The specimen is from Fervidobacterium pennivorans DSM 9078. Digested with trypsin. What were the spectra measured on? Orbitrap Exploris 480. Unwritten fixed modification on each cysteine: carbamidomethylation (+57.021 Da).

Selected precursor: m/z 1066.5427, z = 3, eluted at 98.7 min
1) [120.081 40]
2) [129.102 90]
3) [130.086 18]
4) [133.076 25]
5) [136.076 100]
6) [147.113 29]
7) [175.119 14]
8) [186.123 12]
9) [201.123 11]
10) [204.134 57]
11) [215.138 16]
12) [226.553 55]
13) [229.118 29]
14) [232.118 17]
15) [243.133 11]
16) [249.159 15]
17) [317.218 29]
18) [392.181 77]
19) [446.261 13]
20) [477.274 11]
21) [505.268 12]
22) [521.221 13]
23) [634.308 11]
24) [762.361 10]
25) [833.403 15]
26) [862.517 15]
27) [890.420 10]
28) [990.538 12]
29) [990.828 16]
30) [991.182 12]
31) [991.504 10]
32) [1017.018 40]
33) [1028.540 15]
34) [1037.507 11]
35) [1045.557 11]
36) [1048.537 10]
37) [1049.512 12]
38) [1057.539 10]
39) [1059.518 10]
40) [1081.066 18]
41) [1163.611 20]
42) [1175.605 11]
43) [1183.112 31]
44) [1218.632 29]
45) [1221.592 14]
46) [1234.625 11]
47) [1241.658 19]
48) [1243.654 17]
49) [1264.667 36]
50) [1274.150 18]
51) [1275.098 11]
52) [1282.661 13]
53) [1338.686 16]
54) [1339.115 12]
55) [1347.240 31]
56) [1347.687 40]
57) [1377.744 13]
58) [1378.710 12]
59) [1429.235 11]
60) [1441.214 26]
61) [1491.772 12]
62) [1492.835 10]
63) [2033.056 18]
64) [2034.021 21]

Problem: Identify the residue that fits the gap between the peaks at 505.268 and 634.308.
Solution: Difference 129.040, in line with glutamate (E) (residue mass 129.043).

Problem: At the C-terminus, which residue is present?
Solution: Lysine [K].

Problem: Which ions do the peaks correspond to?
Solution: 136.08 [Y immonium]; 129.10 [y1-H2O]; 392.18 [b3]; 204.13 [y2]; 120.08 [F immonium]; 1017.02 [y17²⁺]; 1264.67 [y10]; 1183.11 [y20²⁺]; 229.12 [b2]; 1218.63 [y21²⁺]; 317.22 [y3]; 147.11 [y1]; 1441.21 [b24²⁺]; 1163.61 [y9]; 130.09 [y1-NH3]; 1274.15 [y22-NH3²⁺]; 1081.07 [y18²⁺]; 215.14 [internal-IT]; 833.40 [b7]; 862.52 [y7]; 521.22 [internal-DYIE]; 1377.74 [y11]; 1282.66 [y22²⁺]; 446.26 [y4]; 505.27 [b4]; 186.12 [y2-H2O]; 201.12 [a2]; 243.13 [internal-IE]; 634.31 [b5]; 477.27 [a4]; 762.36 [b6]; 890.42 [b8]

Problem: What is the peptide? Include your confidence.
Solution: IDYIEQAGFKPSDLENITWDRFIEIGK - very high, 99%

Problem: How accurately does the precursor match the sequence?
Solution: The error is -0.6 ppm relative to the theoretical m/z of 1066.5433.